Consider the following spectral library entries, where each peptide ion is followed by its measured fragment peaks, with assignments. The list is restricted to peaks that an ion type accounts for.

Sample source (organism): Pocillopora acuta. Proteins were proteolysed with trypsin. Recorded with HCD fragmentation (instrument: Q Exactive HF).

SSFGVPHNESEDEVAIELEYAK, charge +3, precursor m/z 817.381
201.1231	19	y2-NH3+
218.1501	17	y2+
314.1709	24	int. AIE
379.1613	17	b4+
381.2133	32	y3+
478.2133	12	b9++
510.2582	18	y4+
623.3400	34	y5+
752.3839	63	y6+
865.4688	69	y7+
936.5027	100	y8+
986.9580	20	y17++
1035.5740	24	y9+
1286.5194	15	b12+
1415.5698	42	b13+
Estimated confidence: confident, 99%

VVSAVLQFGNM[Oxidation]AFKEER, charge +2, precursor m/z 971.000
171.1491	37	a2+
175.1189	60	y1+
199.1439	53	b2+
240.1343	18	int. VSA-H2O
258.1457	46	int. VSA
268.1659	19	b3-H2O+
286.1759	22	b3+
304.1625	29	y2+
329.2197	18	a4+
339.2030	73	b4-H2O+
357.2133	100	b4+
428.2864	16	a5+
433.2041	20	y3+
456.2821	50	b5+
561.3006	25	y4+
743.3604	24	y12++
779.4025	19	y6+
839.9275	20	y15-CH4SO++
871.9250	27	y15++
938.9995	55	precursor-CH4SO++
962.0001	75	precursor-H2O++
1033.5072	67	y9-CH4SO+
1097.5043	64	y9+
1180.5737	71	y10-CH4SO+
1244.5742	78	y10+
1308.6326	59	y11-CH4SO+
1355.6129	19	y11-NH3+
1372.6359	56	y11+
1421.7190	68	y12-CH4SO+
1485.7191	55	y12+
Estimated confidence: confident, 99%

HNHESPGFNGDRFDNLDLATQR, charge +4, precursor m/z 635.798
175.1192	35	y1+
201.1225	30	int. LD-CO
229.1187	17	int. LD
252.1087	40	b2+
259.6094	17	b4++
303.1250	48	b5++
351.6510	14	b6++
371.1558	34	b3-H2O+
380.1621	27	b7++
389.1687	17	b3+
404.2241	57	y3+
475.2625	100	y4+
518.2086	27	b4+
587.2312	38	b5-H2O+
588.3474	93	y5+
605.2416	50	b5+
645.9846	22	y17+++
674.8433	17	y11++
703.3743	82	y6+
759.3071	27	b7+
760.8765	53	y13++
805.8435	21	b14++
817.8958	76	y14++
854.3465	23	b15-NH3++
862.8599	61	b15++
891.4302	38	y15++
911.4342	22	y16-NH3++
919.9379	56	y16++
930.4909	17	y8+
968.4663	45	y17++
976.9136	38	b17++
Estimated confidence: confident, 99%

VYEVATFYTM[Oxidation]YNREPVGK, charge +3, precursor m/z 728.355
186.1232	14	y2-H2O+
204.1342	28	y2+
235.1440	100	a2+
263.1387	51	b2+
392.1820	37	b3+
400.2556	22	y4+
687.3275	14	y11++
811.3925	19	y13++
814.9084	14	y14-CH4SO++
815.4152	21	y14-CH4SO++ iso1
838.4010	13	y14-NH3++
846.9084	26	y14++
864.4425	13	y15-CH4SO++
896.4375	21	y15++
928.9628	15	y16-CH4SO++
929.4590	22	y16-CH4SO++ iso1
960.9677	23	y16++
962.4951	21	y8+
1092.5095	22	y9-NH3+
1146.5872	16	y10-CH4SO+
1210.5909	19	y10+
1309.6504	14	y11-CH4SO+
1373.6478	13	y11+
Estimated confidence: confident, 99%